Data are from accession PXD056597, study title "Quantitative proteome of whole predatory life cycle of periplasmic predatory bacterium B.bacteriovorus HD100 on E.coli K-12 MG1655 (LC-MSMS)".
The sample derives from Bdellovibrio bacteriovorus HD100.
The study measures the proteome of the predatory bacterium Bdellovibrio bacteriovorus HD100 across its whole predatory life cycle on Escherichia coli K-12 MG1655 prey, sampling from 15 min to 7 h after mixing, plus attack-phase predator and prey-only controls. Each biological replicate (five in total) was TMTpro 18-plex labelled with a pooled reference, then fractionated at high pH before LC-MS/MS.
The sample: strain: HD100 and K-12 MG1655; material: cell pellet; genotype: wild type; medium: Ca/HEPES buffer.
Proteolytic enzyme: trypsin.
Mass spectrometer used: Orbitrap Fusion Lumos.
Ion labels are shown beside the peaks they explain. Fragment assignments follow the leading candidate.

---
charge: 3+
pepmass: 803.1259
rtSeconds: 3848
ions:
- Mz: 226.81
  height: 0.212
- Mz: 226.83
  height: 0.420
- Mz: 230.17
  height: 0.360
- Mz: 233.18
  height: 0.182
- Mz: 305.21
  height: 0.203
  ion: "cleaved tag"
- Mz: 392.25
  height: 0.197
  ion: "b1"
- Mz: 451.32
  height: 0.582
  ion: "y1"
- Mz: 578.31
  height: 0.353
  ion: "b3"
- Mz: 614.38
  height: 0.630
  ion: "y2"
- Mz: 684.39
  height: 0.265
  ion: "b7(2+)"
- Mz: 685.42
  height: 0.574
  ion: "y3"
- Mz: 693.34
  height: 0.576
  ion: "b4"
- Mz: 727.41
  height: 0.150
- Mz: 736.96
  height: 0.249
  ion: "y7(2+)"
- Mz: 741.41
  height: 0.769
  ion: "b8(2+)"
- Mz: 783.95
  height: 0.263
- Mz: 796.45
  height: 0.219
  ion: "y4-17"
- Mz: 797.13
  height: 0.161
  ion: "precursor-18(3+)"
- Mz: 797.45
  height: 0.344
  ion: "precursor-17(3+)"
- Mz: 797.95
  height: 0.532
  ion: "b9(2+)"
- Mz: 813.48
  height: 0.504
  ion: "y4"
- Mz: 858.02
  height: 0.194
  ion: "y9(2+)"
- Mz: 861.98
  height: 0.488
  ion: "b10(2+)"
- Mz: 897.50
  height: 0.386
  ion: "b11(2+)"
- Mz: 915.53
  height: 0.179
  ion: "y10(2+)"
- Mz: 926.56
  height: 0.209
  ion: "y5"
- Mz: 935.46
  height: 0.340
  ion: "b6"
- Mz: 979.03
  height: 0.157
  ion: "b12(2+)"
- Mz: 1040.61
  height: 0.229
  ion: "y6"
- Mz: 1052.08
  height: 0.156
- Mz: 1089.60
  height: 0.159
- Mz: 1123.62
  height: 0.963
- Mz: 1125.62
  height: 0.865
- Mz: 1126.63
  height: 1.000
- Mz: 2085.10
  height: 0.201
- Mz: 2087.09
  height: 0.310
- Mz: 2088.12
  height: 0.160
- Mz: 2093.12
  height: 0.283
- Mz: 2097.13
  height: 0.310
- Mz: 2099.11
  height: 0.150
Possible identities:
- [+304.2071]-SADDLEK[+304.2071]NIQAYK[+304.2071] (99%)
Monoisotopic mass: 2406.3576 Da; Cleavages seen: 10 of 12; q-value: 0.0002; Protein: Putative actin-binding protein (Bd0697, Q6MPZ1); Residues: 100-112; Observed mass: 2406.356 Da; Residues whose order the peaks leave open: A2-D3, L5-E6